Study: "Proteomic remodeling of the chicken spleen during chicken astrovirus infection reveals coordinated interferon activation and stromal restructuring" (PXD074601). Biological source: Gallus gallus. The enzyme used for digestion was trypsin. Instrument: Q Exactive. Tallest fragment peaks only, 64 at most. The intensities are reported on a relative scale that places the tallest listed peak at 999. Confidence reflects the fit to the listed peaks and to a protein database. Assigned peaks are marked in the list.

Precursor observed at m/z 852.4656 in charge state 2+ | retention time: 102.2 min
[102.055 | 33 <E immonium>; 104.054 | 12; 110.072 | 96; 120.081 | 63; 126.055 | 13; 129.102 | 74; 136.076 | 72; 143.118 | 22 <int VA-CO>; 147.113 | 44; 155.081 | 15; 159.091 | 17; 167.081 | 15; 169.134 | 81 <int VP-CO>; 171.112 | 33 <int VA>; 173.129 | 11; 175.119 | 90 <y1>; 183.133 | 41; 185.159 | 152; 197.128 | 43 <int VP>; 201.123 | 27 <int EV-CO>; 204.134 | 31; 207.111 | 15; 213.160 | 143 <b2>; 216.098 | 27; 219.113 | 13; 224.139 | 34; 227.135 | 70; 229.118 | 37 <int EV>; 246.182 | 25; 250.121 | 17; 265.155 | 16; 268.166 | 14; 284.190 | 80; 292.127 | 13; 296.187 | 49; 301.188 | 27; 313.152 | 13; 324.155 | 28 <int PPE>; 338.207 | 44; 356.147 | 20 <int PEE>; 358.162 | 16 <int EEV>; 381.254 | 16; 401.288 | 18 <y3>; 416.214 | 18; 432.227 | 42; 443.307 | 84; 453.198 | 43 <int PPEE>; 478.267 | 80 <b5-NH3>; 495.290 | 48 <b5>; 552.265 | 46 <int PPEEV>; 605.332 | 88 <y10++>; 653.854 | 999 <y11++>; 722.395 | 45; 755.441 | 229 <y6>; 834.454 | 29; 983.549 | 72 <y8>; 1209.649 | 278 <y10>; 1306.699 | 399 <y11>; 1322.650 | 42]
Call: IVANPPEEVPEQLLR
Estimated probability: 0.90
Also possible: none in contention
Monoisotopic mass: 1702.9254 Da
Mass error: -5.1 ppm
Protein: Microtubule actin crosslinking factor 1 (MACF1, A0A8V0Z4R2)
Location: 3323-3337
Measured neutral mass: 1702.917 Da